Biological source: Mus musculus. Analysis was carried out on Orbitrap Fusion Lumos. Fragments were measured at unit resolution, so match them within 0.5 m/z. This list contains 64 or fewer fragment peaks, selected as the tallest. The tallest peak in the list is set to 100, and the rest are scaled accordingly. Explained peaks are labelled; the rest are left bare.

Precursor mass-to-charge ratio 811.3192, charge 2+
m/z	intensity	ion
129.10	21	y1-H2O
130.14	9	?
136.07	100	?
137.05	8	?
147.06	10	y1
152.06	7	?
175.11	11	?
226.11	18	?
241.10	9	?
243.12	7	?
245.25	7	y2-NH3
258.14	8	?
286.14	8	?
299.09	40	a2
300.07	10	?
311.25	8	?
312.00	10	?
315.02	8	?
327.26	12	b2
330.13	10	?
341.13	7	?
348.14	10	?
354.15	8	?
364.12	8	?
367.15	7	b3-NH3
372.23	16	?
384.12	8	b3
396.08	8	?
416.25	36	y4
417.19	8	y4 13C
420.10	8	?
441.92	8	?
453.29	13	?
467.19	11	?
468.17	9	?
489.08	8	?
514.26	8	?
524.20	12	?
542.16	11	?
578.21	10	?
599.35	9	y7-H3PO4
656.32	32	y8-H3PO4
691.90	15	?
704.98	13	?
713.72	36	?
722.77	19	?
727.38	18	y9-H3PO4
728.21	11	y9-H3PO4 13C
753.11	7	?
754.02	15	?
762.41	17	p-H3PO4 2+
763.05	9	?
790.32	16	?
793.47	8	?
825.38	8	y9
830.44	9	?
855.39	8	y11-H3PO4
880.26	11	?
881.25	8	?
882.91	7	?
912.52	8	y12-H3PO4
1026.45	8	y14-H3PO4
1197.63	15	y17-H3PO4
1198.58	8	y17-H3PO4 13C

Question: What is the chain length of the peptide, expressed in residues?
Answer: The peptide has 19 residues.

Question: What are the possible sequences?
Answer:
- YYGGGGGGGAAGGGS[Phospho]PGDK 0.99

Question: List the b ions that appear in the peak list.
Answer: b2 and b3.

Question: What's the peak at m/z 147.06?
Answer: At m/z 147.06: y1, corresponding to the last residue (K), charge 1+.